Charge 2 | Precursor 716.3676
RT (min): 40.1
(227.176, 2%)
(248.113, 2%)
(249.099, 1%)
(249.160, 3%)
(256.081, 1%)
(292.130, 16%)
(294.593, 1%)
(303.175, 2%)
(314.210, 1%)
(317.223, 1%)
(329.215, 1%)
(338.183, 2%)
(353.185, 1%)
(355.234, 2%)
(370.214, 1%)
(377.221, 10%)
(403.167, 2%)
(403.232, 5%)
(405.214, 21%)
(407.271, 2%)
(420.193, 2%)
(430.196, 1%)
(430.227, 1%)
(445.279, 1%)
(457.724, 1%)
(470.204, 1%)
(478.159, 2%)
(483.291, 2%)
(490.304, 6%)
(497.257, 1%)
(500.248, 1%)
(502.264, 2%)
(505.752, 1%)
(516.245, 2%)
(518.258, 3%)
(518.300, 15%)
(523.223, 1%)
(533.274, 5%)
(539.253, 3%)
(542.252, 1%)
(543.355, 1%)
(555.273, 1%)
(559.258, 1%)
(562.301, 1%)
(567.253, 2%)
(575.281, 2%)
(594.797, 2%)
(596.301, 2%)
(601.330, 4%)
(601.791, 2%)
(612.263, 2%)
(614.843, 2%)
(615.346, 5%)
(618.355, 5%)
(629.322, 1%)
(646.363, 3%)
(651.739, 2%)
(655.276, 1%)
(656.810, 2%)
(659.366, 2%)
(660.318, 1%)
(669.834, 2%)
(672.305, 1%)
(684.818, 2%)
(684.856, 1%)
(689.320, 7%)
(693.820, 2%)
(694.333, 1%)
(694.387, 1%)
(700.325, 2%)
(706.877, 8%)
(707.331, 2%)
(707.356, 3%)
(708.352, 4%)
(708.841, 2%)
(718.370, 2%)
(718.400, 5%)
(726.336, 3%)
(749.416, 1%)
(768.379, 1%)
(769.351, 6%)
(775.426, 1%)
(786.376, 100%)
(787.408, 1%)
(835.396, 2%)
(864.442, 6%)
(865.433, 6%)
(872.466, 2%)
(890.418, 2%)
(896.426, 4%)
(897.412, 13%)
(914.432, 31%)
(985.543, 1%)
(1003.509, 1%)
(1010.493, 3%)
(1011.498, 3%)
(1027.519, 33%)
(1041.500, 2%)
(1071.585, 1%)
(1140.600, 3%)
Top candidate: GAYILQPNGDVER (99%)
Formula: C62H98N18O21
Monoisotopic mass: 1430.7154 Da
Precursor mass error: +3.7 ppm
Explained intensity: 66%
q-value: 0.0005
Observed mass: 1430.721 Da
Residues whose order the peaks leave open: G1-Y3, V11-R13
Fragment assignments: 403.232: y3+, 518.258: y4+, 575.281: y5+, 689.320: y6+, 786.376: y7+, 914.432: y8+, 457.724: y8++, 1027.519: y9+, 1140.600: y10+, 292.130: b3+, 405.214: b4+, 518.300: b5+, 646.363: b6+, 500.248: y4-H2O+, 672.305: y6-NH3+, 769.351: y7-NH3+, 896.426: y8-H2O+, 897.412: y8-NH3+, 1010.493: y9-NH3+, 505.752: y9-NH3++, 562.301: y10-NH3++, 629.322: b6-NH3+, 1011.498: b10-H2O+, 377.221: a4+, 490.304: a5+, 707.356: precursor-H2O++, 227.176: int(IL), 355.234: int(ILQ), 612.263: int(PNGDVE)

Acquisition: The material is from Adineta vaga. The sample: material: whole animal soluble protein extract. Peptides were produced with trypsin as the protease. MS/MS acquired on timsTOF Pro.